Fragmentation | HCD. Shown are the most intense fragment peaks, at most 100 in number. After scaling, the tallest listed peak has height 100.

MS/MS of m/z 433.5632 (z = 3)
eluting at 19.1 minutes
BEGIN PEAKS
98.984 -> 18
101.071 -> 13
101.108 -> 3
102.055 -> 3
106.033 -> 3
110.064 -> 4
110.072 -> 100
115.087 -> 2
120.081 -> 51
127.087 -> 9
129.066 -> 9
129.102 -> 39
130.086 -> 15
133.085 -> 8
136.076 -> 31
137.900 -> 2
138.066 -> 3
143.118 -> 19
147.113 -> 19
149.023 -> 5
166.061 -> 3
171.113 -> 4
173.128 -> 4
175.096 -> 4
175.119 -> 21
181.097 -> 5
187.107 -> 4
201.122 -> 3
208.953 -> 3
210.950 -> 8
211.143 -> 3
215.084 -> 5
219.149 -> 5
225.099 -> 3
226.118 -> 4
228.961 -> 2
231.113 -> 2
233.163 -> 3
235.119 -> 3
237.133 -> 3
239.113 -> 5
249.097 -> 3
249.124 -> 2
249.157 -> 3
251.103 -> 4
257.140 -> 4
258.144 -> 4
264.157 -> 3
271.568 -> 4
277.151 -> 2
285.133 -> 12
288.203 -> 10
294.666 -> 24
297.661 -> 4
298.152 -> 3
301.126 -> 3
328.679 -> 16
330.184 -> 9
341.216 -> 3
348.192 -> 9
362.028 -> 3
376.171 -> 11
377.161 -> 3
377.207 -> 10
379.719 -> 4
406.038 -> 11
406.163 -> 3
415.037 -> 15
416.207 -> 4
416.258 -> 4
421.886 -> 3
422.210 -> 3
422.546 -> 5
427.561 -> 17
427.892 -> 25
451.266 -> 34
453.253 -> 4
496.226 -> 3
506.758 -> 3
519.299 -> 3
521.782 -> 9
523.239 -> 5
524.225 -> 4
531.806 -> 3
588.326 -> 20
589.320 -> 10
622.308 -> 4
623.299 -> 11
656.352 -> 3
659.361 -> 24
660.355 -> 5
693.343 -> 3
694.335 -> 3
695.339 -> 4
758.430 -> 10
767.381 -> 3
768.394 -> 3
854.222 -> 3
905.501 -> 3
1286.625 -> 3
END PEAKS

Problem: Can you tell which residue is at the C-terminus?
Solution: Arginine, symbol R.

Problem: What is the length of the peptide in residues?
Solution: The peptide is 10 residues long.

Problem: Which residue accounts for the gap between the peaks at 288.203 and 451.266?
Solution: Here the gap is 163.063, a match for tyrosine (Y) with its residue mass of 163.063.

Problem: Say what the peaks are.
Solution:
* 101.071 = a1
* 110.072 = immonium H
* 120.081 = immonium F
* 136.076 = immonium Y
* 143.118 = int. VA-CO
* 171.113 = int. VA
* 175.119 = y1
* 239.113 = b2-H2O
* 257.140 = int. HF-CO
* 285.133 = int. HF
* 288.203 = y2
* 294.666 = y4++
* 330.184 = y5++
* 348.192 = y8+++
* 376.171 = b3-H2O
* 377.161 = b3-NH3
* 379.719 = y6++
* 427.561 = p-H2O+++
* 427.892 = p-NH3+++
* 451.266 = y3
* 453.253 = y7++
* 521.782 = y8++
* 523.239 = b4-H2O
* 524.225 = b4-NH3
* 588.326 = y4
* 622.308 = b5-H2O
* 623.299 = b5-NH3
* 659.361 = y5
* 693.343 = b6-H2O
* 694.335 = b6-NH3
* 758.430 = y6
* 905.501 = y7

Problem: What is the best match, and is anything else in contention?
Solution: QQHFVAHYLR
ID confidence: 0.99
Close rivals: -